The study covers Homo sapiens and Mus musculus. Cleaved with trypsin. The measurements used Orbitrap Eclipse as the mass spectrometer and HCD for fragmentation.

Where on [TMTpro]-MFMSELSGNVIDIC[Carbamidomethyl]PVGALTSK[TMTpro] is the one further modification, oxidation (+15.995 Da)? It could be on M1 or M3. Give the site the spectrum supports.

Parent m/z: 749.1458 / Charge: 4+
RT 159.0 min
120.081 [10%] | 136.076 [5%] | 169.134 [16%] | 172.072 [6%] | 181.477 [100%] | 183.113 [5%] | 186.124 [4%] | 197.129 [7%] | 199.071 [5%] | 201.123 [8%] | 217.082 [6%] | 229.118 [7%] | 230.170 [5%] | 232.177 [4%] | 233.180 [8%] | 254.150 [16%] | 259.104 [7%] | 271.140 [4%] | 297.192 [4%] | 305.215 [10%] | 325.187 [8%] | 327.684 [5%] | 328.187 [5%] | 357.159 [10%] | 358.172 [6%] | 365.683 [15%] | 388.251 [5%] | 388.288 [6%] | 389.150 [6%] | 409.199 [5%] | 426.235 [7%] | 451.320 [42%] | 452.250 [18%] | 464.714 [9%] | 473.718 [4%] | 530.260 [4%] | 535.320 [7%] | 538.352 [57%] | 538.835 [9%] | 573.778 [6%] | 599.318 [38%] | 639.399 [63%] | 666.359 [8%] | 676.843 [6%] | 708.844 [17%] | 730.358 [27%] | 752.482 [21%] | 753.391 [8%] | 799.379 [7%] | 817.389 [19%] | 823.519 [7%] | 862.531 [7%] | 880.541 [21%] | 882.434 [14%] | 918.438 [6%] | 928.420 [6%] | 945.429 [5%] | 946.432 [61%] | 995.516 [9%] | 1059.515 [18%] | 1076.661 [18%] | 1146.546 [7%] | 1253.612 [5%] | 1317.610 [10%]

The answer is M1, corresponding to [TMTpro]-M[Oxidation]FMSELSGNVIDIC[Carbamidomethyl]PVGALTSK[TMTpro]. It is M1, and not M3, that fits b1 at 452.250 and b2 at 599.318.

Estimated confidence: 0.99
Annotated peaks: 639.399 = y3; 946.432 = b5; 538.352 = y2; 451.320 = y1; 599.318 = b2; 730.358 = b3; 752.482 = y4; 880.541 = y6; 817.389 = b4; 1059.515 = b6; 1076.661 = y8; 452.250 = b1; 254.150 = int(PVG); 169.134 = int(PV-CO); 882.434 = b5-CH4SO; 305.215 = intact tag; 357.159 = int(C[Carbamidomethyl]PV); 1317.610 = b9; 120.081 = Imm-F; 538.835 = y8 2+; 995.516 = b6-CH4SO; 201.123 = int(LS); 666.359 = b3-CH4SO; 753.391 = b4-CH4SO; 325.187 = int(PVGA); 197.129 = int(PV); 259.104 = int(SGN); 535.320 = b2-CH4SO; 862.531 = y6-H2O; 1146.546 = b7; 229.118 = int(ID); 799.379 = b4-H2O; 823.519 = y5; 918.438 = a5; 217.082 = int(SE); 928.420 = b5-H2O; 172.072 = int(GN); 358.172 = int(SGNV); 389.150 = int(DIC[Carbamidomethyl]); 1253.612 = b9-CH4SO; 328.187 = int(VID); 183.113 = int(LS-H2O); 199.071 = int(SE-H2O); 271.140 = int(GNV)